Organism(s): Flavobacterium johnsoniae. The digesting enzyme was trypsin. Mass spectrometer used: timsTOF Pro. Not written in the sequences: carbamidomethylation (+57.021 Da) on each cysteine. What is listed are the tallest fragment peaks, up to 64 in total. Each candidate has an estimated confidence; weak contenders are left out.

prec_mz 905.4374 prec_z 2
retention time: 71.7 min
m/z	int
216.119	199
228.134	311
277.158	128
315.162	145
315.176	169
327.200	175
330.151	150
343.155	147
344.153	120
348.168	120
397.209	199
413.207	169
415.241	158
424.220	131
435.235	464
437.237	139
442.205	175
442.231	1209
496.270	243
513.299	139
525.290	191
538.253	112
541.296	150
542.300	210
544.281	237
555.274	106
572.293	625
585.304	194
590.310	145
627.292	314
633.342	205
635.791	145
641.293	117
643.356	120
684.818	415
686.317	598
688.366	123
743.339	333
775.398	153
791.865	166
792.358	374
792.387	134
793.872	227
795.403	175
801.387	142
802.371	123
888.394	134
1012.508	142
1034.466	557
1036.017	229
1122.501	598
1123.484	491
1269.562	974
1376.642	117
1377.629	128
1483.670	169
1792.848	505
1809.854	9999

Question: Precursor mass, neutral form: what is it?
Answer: 1808.860 Da, i.e. (m/z − 1.00728) × 2.

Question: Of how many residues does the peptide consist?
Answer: A total of 16 residues.

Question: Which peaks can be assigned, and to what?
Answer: y3 +PYR = 435.235; y4 +H = 572.293; y7 +SND = 888.394; y9 +SF = 1122.501; y10 +F = 1269.562; y11^2+ +V = 684.818; y12 +D = 1483.670; y13^2+ +V = 791.865; b3 +GGI = 228.134; b4 +V = 327.200; b5 +D = 442.231; b6 +V = 541.296; b7 +F = 688.366; b8 +S = 775.398; b5-H2O = 424.220; a6 = 513.299; precursor = 1809.854

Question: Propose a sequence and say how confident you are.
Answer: GGIVDVFSFSNDHPYR, probability 99%